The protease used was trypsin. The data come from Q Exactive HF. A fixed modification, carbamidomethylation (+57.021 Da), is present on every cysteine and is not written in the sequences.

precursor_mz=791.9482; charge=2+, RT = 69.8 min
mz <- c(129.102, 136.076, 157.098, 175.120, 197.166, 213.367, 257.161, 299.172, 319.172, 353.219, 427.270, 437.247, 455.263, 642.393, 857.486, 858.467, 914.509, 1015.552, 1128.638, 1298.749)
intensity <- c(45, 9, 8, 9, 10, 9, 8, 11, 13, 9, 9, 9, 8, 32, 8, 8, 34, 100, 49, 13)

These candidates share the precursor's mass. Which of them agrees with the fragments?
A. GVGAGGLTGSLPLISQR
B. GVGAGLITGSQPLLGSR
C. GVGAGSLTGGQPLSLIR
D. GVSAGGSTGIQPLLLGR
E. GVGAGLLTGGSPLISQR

B, sequence GVGAGLITGSQPLLGSR. Count of matched b and y ions: 3 for A, 10 for B, 3 for C, 2 for D and 8 for E.

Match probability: 0.99
Ions assigned: y1+ 175.120, y3+ 319.172, y6+ 642.393, y8+ 857.486, y9+ 914.509, y10+ 1015.552, y11+ 1128.638, y13+ 1298.749, b2+ 157.098, b6+ 455.263, b6-H2O+ 437.247, a2+ 129.102, a6+ 427.270, internal-GAGL 299.172